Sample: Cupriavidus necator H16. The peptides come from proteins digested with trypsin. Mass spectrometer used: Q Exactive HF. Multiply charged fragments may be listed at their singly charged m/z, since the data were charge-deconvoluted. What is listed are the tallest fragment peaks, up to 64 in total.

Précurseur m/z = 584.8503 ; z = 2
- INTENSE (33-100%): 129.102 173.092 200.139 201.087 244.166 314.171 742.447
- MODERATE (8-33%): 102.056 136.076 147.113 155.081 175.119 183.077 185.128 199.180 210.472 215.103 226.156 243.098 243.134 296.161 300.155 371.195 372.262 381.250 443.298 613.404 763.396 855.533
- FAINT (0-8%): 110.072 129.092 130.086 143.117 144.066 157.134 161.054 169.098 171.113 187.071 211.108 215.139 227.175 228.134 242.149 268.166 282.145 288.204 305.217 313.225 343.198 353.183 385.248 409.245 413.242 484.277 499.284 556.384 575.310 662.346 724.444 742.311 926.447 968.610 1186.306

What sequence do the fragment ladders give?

Precursor m/z = 584.8503, charge = 2+, neutral mass = 1167.686 Da.

The y series goes from the C-terminus, and its starting value is water plus a proton (19.018):
y1 147.113: +128.095 = K
y2 244.166: +97.053 = P
y3 372.262: +128.096 = K
y4 443.298: +71.036 = A
y5 556.384: +113.086 = L/I
y6 613.404: +57.020 = G
y7 742.447: +129.043 = E
y8 855.533: +113.086 = L/I
y9 968.610: +113.077 = L/I
Intact peptide (MH+) less the final y ion: 200.08 = perhaps A + E (order unknown)

Reading from the N-terminal end, the b series starts at a proton (1.007):
b2 201.087: +200.080 = perhaps A + E (order unknown)
b3 314.171: +113.084 = L/I

Together the steps give <200.080>LLEGLAKPK, with each open stretch written as its mass. Read L as L or I.

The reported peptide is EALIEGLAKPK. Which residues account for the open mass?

200.080: EA, 200.080 by calculation
The peptide's calculated mass is 1167.686 Da.

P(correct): 99%
Annotation: 102.056 is a1; 129.102 is y1-H2O; 130.086 is y1-NH3; 143.117 is int GL-CO; 147.113 is y1; 157.134 is int AL-CO; 171.113 is int GL; 173.092 is a2; 183.077 is b2-H2O; 185.128 is int AL; 187.071 is int EG; 199.180 is int LI-CO; 200.139 is int AK; 201.087 is b2; 215.139 is int IE-CO; 226.156 is y2-H2O; 227.175 is int LI; 242.149 is int GLA; 243.134 is int IE; 244.166 is y2; 282.145 is int IEG-H2O; 296.161 is b3-H2O; 300.155 is int IEG; 313.225 is int LAK; 314.171 is b3; 371.195 is int EGLA; 372.262 is y3; 409.245 is b4-H2O; 413.242 is int LIEG; 443.298 is y4; 556.384 is y5; 613.404 is y6; 724.444 is y7-H2O; 742.447 is y7; 855.533 is y8; 968.610 is y9